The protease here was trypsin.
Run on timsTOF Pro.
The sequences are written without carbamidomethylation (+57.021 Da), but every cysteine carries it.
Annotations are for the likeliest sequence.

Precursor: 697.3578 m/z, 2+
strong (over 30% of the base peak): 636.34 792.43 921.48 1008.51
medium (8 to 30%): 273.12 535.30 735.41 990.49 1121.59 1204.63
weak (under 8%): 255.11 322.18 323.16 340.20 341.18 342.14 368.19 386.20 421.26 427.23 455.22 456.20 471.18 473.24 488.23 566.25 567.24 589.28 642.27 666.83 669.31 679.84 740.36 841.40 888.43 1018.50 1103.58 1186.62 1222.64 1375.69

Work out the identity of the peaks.
y2 at 322.18; y3 at 421.26; y4 at 535.30; y5 at 636.34; y6 at 735.41; y7 at 792.43; y8 at 921.48; y9 at 1008.51; y10 at 1121.59; y11 at 1222.64; b3 at 273.12; b4 at 386.20; b5 at 473.24; y9-H2O at 990.49; y10-H2O at 1103.58; y11-H2O at 1204.63; b3-H2O at 255.11; b4-H2O at 368.19; b5-H2O at 455.22; b5-NH3 at 456.20; b7-NH3 at 642.27; b8-H2O at 740.36; b9-H2O at 841.40

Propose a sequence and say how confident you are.
1. GNTLSEGVTNVFR [0.99]